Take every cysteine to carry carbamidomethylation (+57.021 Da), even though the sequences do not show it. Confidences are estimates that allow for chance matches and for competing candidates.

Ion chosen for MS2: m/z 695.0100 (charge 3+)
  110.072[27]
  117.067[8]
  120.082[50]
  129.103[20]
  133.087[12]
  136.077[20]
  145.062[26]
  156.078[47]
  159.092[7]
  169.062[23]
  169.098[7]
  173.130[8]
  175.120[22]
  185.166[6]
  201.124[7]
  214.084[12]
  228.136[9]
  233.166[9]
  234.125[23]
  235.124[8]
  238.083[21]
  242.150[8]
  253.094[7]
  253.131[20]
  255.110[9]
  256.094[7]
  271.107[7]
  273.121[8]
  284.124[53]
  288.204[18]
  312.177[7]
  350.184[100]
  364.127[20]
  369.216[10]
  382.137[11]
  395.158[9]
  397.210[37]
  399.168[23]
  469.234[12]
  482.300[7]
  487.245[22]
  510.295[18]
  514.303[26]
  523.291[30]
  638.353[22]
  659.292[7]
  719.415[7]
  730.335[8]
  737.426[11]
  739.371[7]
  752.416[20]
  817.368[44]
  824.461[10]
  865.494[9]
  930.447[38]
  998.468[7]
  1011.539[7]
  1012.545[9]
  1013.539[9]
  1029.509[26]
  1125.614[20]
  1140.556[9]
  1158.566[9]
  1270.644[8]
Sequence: GSSGQPADLLQVLSAGDHPPH
Estimated confidence: strong, 90%
Formula: C89H139N27O31
Bond coverage: 10 of 20
Protein match: Zinc transporter ZIP12 (SLC39A12, Q504Y0)
Residues: 38-58
Peak labels:
156.078	y1+ +H
253.131	y2+ +P
350.184	y3+ +P
487.245	y4+ +H
659.292	y6+ +GD
730.335	y7+ +A
817.368	y8+ +S
930.447	y9+ +L
1029.509	y10+ +V
145.062	b2+ +GS
469.234	y4-H2O+
1140.556	y11-NH3+
214.084	b3-H2O+
271.107	b4-H2O+
399.168	b5-H2O+
117.067	a2+
255.110	int SGQ-H2O
273.121	int SGQ
284.124	int PAD
397.210	int PADL
510.295	int PADLL
638.353	int PADLLQ
110.072	imm. H

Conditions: The material is from Homo sapiens. Fragment ions were generated by HCD.